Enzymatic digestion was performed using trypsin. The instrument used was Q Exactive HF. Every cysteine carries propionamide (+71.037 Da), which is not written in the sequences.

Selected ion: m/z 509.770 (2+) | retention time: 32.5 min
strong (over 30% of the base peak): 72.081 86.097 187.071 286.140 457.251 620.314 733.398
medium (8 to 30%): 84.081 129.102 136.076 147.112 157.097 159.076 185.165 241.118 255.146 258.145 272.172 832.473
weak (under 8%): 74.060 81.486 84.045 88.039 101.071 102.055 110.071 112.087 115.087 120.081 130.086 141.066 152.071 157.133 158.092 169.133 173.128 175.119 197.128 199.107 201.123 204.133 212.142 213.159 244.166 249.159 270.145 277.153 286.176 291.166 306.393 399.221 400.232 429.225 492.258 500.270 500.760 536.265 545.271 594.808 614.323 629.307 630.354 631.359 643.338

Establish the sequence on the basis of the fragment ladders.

The precursor m/z of 509.770 at charge 2+ translates to a neutral mass of 1017.525 Da.

y ions: C-terminus first, starting mass water plus a proton (19.018):
y1 175.119: +156.101 = R
y2 272.172: +97.053 = P
y3 400.232: +128.060 = Q
y4 457.251: +57.019 = G
y5 620.314: +163.063 = Y
y6 733.398: +113.084 = L/I
y7 832.473: +99.075 = V
Delta (MH+ - last y): 186.06 = a gap that may be W, or A + D, or E + G (this step gives no order)

b ladder (N-terminus first), start = proton (1.007):
b ion 187.071: +186.064 = a gap that may be W, or A + D, or E + G (this step gives no order)
b ion 286.140: +99.069 = V
b ion 399.221: +113.081 = L/I

Reading, N- to C-terminus: [gap 186.064]VLYGQPR (unresolved stretches are given as masses). Mass does not tell L from I, so L stands for either.

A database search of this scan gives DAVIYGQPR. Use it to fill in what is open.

DA weighs 186.064, for the gap of 186.064.
Peptide mass: 1017.524 Da (calculated).

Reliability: 0.99
Annotated peaks:
- y(1), 175.119
- y(2), 272.172
- y(3), 400.232
- y(4), 457.251
- y(5), 620.314
- y(6), 733.398
- y(7), 832.473
- b(2), 187.071
- b(3), 286.140
- b(4), 399.221
- y(1)-NH3, 158.092
- y(2)-NH3, 255.146
- a(1), 88.039
- a(2), 159.076
- a(3), 258.145
- parent-H2O²⁺, 500.760
- int VI-CO, 185.165
- int VI, 213.159
- int IY-CO, 249.159
- int IY, 277.153
- Imm-V, 72.081
- Imm-Q-NH3, 84.045
- Imm-L/I, 86.097
- Imm-Q, 101.071
- Imm-R-NH3, 112.087
- Imm-Y, 136.076